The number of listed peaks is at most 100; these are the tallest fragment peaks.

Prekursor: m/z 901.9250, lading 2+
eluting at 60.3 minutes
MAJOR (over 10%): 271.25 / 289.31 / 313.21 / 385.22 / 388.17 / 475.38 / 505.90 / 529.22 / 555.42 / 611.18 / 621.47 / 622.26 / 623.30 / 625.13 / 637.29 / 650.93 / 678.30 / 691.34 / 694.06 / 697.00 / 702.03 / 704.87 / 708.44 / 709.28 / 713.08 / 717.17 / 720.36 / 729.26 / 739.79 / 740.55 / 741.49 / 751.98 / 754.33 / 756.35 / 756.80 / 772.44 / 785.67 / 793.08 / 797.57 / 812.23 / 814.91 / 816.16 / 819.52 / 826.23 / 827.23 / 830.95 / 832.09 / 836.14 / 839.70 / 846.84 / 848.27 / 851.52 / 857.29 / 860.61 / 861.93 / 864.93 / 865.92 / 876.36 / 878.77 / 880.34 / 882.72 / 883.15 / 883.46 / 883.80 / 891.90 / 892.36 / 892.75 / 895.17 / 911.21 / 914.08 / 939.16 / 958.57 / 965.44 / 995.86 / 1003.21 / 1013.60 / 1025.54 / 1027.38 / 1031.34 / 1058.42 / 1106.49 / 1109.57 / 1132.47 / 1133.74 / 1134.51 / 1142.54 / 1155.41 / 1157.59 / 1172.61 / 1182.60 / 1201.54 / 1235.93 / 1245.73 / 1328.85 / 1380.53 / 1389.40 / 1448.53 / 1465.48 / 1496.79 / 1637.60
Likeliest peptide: GAAASGDTVDDAPSISVGGR, probability 90%
PTMs: none
Chemical formula: C72H119N23O31
Error: -4.9 ppm
Matched intensity: 12%
Backbone bonds with an ion: 8 of 19
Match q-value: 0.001
Protein match: Vacuolar protein sorting-associated protein 13 (AB1Y20_005257, A0AB34J432)
Location: 2189-2208
Taxon: Prymnesium parvum
Residues whose order the peaks leave open: G1-A4, S5-D7, V9-D10, D11-A12, P13-I15, G18-R20
Fragment annotation:
271.25: b4
289.31: y3
388.17: y4
475.38: y5
637.29: y13++
772.44: y8
958.57: y10
1031.34: b12
1172.61: y12
1496.79: b17-H2O

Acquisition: Taxon: Prymnesium parvum. The sample: strain: 12B1; material: lyophilized cell pellet; extract: tryptic peptides (urea/SDS lysate). The proteins were cleaved with trypsin. Spectra were recorded on Orbitrap Fusion using CID fragmentation. Fragment tolerance: 0.5 m/z.